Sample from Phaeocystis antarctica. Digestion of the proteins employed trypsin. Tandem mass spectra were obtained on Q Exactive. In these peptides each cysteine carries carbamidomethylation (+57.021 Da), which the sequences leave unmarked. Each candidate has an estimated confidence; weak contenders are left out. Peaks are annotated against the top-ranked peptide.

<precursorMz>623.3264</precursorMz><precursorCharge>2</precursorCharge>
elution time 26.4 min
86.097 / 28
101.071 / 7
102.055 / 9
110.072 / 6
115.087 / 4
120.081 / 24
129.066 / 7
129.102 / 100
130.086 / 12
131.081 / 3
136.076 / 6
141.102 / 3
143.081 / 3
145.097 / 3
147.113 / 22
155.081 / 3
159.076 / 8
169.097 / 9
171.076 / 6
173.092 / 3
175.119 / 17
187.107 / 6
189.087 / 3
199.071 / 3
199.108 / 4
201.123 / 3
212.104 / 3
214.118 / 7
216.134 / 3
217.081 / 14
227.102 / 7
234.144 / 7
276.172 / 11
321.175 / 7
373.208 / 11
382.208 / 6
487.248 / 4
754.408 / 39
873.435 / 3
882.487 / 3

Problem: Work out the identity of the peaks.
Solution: 147.113 is y1 | 373.208 is y3 | 487.248 is y4 | 754.408 is y7 | 882.487 is y8 | 217.081 is b2 | 873.435 is b8 | 129.102 is y1-H2O | 130.086 is y1-NH3 | 199.071 is b2-H2O | 189.087 is a2 | 382.208 is int. PAVN | 102.055 is immonium E | 120.081 is immonium F

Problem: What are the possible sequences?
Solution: TDFKPAVNPEK
Match confidence: almost certain, 99%
Alternatives: none